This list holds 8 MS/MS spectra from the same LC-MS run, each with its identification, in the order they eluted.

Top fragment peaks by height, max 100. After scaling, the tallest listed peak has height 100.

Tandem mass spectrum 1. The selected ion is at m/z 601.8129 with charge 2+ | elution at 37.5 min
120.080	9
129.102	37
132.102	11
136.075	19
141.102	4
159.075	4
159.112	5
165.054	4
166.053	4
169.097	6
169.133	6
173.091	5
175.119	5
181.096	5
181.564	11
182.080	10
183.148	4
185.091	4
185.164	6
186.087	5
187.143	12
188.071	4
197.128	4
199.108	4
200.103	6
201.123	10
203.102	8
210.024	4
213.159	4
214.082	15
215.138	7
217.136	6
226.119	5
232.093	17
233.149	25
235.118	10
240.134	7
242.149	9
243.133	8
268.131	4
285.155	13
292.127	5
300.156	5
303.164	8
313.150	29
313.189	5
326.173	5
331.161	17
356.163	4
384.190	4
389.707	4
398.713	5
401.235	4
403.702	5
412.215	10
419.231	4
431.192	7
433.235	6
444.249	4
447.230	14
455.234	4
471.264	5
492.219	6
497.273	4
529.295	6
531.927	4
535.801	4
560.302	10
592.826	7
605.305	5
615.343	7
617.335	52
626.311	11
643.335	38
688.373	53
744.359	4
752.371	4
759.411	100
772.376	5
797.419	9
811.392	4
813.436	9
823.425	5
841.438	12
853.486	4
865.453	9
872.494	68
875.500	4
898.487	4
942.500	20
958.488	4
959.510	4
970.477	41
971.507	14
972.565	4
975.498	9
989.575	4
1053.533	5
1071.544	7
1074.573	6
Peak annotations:
132.102,y_1 +L
233.149,y_2 +T
560.302,y_5 +PTE
958.488,y_8 +RQN
401.235,b_3 +LMR
529.295,b_4 +Q
643.335,b_5 +N
841.438,b_7 +PT
970.477,b_8 +E
1071.544,b_9 +T
215.138,y_2-18
626.311,b_5-17
823.425,b_7-18
412.215,b_7-18^2
1053.533,b_9-18
217.136,a_2
615.343,a_5
813.436,a_7
Possible identities:
1. LMRQNPTETL [0.99]
Mods: none
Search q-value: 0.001
Organism: Homo sapiens

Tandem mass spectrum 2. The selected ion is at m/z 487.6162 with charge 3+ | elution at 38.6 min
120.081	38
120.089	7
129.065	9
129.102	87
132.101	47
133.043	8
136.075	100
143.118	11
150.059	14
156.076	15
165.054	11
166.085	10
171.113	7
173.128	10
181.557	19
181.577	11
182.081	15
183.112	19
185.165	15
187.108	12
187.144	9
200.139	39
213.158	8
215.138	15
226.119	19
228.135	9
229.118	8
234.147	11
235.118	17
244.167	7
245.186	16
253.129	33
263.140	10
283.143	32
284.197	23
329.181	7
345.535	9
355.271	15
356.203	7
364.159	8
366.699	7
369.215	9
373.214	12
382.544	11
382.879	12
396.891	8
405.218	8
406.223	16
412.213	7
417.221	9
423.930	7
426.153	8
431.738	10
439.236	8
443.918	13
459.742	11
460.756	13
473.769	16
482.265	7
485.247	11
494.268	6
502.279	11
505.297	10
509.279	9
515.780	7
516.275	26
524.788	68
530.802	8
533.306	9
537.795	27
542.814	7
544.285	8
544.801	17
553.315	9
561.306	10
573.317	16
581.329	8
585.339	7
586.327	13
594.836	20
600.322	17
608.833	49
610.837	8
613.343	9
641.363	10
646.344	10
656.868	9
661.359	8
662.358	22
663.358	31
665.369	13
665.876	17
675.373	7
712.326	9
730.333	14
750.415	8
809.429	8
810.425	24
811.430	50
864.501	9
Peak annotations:
132.101,y_1 +L
245.186,y_2 +L
553.315,y_10^2
369.215,y_10^3
356.203,b_3 +RAQ
485.247,b_4 +E
613.343,b_5 +K
750.415,b_6 +H
460.756,b_8^2 +GL
524.788,b_9^2 +Q
573.317,b_10^2 +P
608.833,b_11^2 +A
665.369,b_12^2 +L
544.801,y_10-17^2
366.699,b_6-18^2
515.780,b_9-18^2
516.275,b_9-17^2
600.322,b_11-17^2
656.868,b_12-17^2
665.876,b_12^2 M+1
Possible identities:
1. RAQEKHGLQPALL [0.99]
Mods: none
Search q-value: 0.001

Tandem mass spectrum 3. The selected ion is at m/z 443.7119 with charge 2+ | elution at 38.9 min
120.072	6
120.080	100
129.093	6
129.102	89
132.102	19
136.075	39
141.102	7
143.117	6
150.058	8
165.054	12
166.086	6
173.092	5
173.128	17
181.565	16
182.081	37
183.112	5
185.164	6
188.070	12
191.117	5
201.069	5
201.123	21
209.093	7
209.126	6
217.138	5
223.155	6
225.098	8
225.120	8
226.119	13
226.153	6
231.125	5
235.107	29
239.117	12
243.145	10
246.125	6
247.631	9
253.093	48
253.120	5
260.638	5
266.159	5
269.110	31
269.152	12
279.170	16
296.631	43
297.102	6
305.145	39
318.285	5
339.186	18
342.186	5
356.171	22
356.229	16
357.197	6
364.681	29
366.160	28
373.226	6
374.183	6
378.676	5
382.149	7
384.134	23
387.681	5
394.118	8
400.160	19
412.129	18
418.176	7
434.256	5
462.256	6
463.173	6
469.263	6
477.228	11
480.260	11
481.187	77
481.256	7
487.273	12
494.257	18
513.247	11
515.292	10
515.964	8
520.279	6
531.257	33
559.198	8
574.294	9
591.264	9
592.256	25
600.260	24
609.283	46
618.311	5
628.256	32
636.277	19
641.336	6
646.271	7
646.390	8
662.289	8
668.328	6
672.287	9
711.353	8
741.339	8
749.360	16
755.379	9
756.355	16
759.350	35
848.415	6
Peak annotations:
182.081,y_1 +Y
269.110,y_2 +S
400.160,y_3 +M
513.247,y_4 +I
641.336,y_5 +K
755.379,y_6 +N
374.183,b_3 +MNK
487.273,b_4 +I
618.311,b_5 +M
382.149,y_3-18
356.171,b_3-18
469.263,b_4-18
136.075,Y immonium
Possible identities:
1. MNKIMSY [0.90]
Mods: none
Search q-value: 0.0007
Organism: Homo sapiens
Likely also present: KPMHDFL (2+, m/z 444.23): y_1 132.102, y_2 279.170, b_3 357.197, b_4 494.257, y_4 531.257, b_5 609.283, b_6 756.355, y_6 759.350

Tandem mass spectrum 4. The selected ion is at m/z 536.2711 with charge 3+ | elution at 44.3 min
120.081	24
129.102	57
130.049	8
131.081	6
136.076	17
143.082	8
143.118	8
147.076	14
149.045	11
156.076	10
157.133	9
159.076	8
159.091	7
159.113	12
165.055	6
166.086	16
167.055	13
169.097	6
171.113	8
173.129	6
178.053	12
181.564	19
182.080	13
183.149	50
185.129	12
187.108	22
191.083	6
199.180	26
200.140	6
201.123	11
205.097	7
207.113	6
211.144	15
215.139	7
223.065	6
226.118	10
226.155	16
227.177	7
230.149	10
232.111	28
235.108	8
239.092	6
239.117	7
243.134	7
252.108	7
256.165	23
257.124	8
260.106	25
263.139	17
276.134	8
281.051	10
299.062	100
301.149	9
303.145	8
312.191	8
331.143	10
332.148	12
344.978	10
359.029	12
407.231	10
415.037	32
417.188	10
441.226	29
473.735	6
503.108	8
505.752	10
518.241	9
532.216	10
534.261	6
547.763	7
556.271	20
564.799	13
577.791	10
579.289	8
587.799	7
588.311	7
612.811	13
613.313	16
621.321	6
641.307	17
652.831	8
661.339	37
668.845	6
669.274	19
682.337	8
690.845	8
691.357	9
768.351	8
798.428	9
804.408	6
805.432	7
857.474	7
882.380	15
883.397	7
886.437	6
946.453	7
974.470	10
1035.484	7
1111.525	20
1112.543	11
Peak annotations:
166.086,y_1 +F
303.145,y_2 +H
417.188,y_3 +N
532.216,y_4 +D
669.274,y_5 +H
768.351,y_6 +V
882.380,y_7 +N
505.752,y_8^2 +K
1111.525,y_9 +T
556.271,y_9^2
612.811,y_10^2 +I
661.339,y_11^2 +P
441.226,y_11^3
652.831,b_12^2
547.763,y_9-17^2
120.081,F immonium
613.313,y_10^2 M+1
Possible identities:
1. DGIPITKNVHDNHF [0.99]
Mods: none
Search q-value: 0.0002
Organism: Homo sapiens

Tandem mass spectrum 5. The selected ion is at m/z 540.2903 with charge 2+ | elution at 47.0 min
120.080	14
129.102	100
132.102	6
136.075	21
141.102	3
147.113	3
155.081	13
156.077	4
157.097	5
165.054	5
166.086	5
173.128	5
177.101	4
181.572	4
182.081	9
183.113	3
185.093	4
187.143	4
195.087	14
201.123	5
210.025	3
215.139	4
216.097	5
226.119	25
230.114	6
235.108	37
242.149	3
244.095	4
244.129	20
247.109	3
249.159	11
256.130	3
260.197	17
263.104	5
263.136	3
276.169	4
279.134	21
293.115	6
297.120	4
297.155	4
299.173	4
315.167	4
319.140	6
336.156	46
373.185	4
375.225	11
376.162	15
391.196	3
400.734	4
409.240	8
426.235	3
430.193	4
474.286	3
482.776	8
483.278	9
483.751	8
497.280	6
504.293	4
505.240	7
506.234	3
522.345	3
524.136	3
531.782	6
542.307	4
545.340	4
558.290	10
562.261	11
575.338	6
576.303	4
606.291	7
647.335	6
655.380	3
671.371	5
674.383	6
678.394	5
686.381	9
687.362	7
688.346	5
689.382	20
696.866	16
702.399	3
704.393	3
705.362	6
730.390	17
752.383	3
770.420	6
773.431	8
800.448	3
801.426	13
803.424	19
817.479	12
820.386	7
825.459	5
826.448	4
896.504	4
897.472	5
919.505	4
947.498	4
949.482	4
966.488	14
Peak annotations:
132.102,y_1 +L
260.197,y_2 +K
375.225,y_3 +D
474.286,y_4 +V
575.338,y_5 +T
689.382,y_6 +N
817.479,y_7 +K
409.240,y_7^2
482.776,y_8^2 +F
263.104,b_2 +DF
391.196,b_3 +K
505.240,b_4 +N
606.291,b_5 +T
705.362,b_6 +V
820.386,b_7 +D
671.371,y_6-18
800.448,y_7-17
400.734,y_7-17^2
373.185,b_3-18
235.108,a_2
531.782,precursor-17^2
297.155,internal-NTV-18
315.167,internal-NTV
430.193,internal-NTVD
120.080,F immonium
483.278,y_8^2 M+1
Possible identities:
1. DFKNTVDKL [0.99]
Mods: none
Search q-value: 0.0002
Organism: Homo sapiens
Likely also present: SPAFKVREF (2+, m/z 540.80): y_1 166.086, b_2 185.093, b_3 256.130, y_5 678.394, y_6 825.459, y_7 896.504

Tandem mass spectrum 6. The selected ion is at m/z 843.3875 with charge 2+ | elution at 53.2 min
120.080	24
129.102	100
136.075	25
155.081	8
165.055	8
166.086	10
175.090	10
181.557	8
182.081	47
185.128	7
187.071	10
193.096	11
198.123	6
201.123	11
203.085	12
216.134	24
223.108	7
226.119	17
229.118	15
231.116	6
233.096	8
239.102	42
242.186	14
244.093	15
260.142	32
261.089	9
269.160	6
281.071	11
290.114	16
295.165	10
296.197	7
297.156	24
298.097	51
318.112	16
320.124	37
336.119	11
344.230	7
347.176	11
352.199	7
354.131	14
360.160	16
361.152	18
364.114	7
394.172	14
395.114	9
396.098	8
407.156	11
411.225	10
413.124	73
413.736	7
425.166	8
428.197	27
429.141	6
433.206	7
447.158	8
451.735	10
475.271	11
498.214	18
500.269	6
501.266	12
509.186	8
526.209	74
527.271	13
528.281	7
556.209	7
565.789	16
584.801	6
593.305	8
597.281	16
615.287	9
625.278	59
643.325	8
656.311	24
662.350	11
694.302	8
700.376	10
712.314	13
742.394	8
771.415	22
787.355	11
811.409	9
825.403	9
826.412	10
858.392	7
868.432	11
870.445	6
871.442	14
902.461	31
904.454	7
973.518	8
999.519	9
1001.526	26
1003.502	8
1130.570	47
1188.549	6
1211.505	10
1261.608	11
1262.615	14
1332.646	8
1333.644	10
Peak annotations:
182.081,y_1 +Y
239.102,y_2 +G
354.131,y_3 +D
425.166,y_4 +A
556.209,y_5 +M
1211.505,y_12
260.142,b_2 +MK
347.176,b_3 +S
475.271,b_4 +K
700.376,b_7 +PGA
771.415,b_8 +A
902.461,b_9 +M
451.735,b_9^2
1001.526,b_10 +V
501.266,b_10^2
1130.570,b_11 +E
565.789,b_11^2
1261.608,b_12 +M
1332.646,b_13 +A
336.119,y_3-18
407.156,y_4-18
226.119,internal-PGA
244.093,internal-ADG
297.156,internal-PGAA
318.112,internal-MAD
344.230,internal-KSK
360.160,internal-MVE
428.197,internal-PGAAM
447.158,internal-EMAD
136.075,Y immonium
1262.615,b_12 M+1
1333.644,b_13 M+1
Possible identities:
1. MKSKPGAAMVEMADGY [0.99]
Mods: none
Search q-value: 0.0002
Organism: Homo sapiens

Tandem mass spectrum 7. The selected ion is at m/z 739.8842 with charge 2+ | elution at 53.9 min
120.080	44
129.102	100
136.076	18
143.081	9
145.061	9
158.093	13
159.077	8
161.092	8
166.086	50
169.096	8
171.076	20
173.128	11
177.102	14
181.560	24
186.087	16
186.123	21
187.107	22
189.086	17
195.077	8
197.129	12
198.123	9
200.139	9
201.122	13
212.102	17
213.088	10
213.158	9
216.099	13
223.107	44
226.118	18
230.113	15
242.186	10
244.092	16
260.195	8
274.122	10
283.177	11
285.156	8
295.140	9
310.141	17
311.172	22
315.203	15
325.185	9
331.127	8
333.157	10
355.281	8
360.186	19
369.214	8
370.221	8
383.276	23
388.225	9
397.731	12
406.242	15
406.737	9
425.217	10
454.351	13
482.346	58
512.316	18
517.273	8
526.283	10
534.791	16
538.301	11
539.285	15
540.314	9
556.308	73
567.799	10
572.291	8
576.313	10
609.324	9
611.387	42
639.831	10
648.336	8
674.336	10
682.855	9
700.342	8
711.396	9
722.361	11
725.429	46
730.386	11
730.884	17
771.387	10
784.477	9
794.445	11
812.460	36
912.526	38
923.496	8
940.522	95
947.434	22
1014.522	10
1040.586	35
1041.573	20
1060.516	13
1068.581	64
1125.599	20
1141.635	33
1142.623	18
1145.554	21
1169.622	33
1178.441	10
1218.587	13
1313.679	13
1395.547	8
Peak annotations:
166.086,y_1 +F
223.107,y_2 +G
310.141,y_3 +S
383.276,b_3 +RLL
482.346,b_4 +V
611.387,b_5 +E
725.429,b_6 +N
812.460,b_7 +S
406.737,b_7^2
940.522,b_8 +Q
1068.581,b_9 +Q
534.791,b_9^2
1169.622,b_10 +T
1313.679,b_12 +SG
794.445,b_7-18
397.731,b_7-18^2
923.496,b_8-17
526.283,b_9-17^2
576.313,b_10-18^2
648.336,b_12-18^2
355.281,a_3
454.351,a_4
912.526,a_8
1040.586,a_9
1141.635,a_10
730.884,precursor-18^2
331.127,internal-ENS
120.080,F immonium
Possible identities:
1. RLLVENSQQTSGF [0.99]
Mods: none
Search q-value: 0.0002
Organism: Homo sapiens

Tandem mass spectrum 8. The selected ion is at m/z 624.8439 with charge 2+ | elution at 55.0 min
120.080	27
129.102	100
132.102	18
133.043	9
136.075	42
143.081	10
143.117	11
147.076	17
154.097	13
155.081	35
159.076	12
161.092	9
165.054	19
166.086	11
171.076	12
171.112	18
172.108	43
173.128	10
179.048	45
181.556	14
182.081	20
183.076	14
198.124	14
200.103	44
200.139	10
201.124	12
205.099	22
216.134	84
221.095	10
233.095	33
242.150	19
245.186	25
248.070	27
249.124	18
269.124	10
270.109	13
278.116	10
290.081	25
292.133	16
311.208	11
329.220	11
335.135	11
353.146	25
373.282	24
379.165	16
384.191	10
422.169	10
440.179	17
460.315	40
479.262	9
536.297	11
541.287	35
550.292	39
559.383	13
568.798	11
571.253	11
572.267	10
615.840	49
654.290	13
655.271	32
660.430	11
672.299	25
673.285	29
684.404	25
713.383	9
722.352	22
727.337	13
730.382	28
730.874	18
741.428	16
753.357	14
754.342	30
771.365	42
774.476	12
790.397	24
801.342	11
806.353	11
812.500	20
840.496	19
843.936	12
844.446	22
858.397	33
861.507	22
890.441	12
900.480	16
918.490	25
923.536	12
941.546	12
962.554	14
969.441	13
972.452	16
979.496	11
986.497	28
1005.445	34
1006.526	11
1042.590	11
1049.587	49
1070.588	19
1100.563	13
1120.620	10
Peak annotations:
132.102,y_1 +L
245.186,y_2 +L
373.282,y_3 +K
460.315,y_4 +S
559.383,y_5 +V
660.430,y_6 +T
774.476,y_7 +N
861.507,y_8 +S
962.554,y_9 +T
1049.587,y_10 +S
1120.620,y_11 +A
200.103,b_2 +QA
183.076,b_2-17
269.124,b_3-18
270.109,b_3-17
571.253,b_6-18
672.299,b_7-18
673.285,b_7-17
771.365,b_8-18
858.397,b_9-18
986.497,b_10-18
1100.563,b_11-17
550.292,b_11-18^2
172.108,a_2
615.840,precursor-18^2
311.208,internal-SKL-18
329.220,internal-SKL
Possible identities:
1. QASTSNTVSKLL [0.99]
Mods: none
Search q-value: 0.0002
Organism: Homo sapiens

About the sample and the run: The biological source of the sample is Homo sapiens. The study determines cryo-EM structures of assembled TDP-43 filaments from prefrontal cortex of individuals with type A FTLD-TDP. Mass spectrometry of the sarkosyl-insoluble, pronase-treated filament fraction was used to identify post-translational modifications of assembled TDP-43. The two runs are STAGE-tip fractions of chymotryptic digests; there is no control group. The protease used was chymotrypsin. The mass spectrometer used was Orbitrap Eclipse, with HCD as the fragmentation method.